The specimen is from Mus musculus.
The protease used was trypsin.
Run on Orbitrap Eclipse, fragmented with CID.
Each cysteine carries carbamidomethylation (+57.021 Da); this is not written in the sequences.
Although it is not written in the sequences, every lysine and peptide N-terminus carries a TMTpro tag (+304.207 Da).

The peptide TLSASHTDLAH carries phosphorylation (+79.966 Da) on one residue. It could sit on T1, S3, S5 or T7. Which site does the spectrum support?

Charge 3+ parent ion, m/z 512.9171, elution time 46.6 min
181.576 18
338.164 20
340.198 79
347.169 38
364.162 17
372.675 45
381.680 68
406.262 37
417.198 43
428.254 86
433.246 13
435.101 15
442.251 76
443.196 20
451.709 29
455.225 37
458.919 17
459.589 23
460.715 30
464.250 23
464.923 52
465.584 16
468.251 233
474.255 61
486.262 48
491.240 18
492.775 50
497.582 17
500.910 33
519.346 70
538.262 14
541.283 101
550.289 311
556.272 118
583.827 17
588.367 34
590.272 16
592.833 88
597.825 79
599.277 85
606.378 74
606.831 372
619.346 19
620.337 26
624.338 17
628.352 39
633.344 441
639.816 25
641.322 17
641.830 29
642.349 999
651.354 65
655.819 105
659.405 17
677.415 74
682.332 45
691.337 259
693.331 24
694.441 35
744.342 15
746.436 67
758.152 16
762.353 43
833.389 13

Site assignment: S5 (TLSAS[+79.9663]HTDLAH). S5 accounts for b3 at 606.378 and b4 at 677.415, which S3 cannot do. When tested against y6++ at 347.169, y5 at 556.272 and y6 at 693.331, the placement at S5 holds and the placement at T7 does not. There is a fit between b2 at 519.346, b3 at 606.378 and b4 at 677.415 and S5, and none between b2 at 519.346, b3 at 606.378 and b4 at 677.415 and T1.

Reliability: 0.99
Peaks accounted for: {"338.164": "y6-H2O++", "340.198": "y3", "347.169": "y6++", "381.680": "y7-H3PO4++", "406.262": "b1", "417.198": "y8-H3PO4++", "442.251": "b6-H3PO4++", "455.225": "y4", "460.715": "y9-H3PO4++", "491.240": "b6++", "492.775": "b7-H3PO4++", "519.346": "b2", "538.262": "y5-H2O", "550.289": "b8-H3PO4++", "556.272": "y5", "588.367": "b3-H2O", "590.272": "b8-H2O++", "599.277": "b8++", "606.378": "b3", "606.831": "b9-H3PO4++", "642.349": "b10-H3PO4++", "655.819": "b9++", "659.405": "b4-H2O", "677.415": "b4", "682.332": "b10-H2O++", "691.337": "b10++", "693.331": "y6", "746.436": "b5-H3PO4", "762.353": "y7-H3PO4", "833.389": "y8-H3PO4"}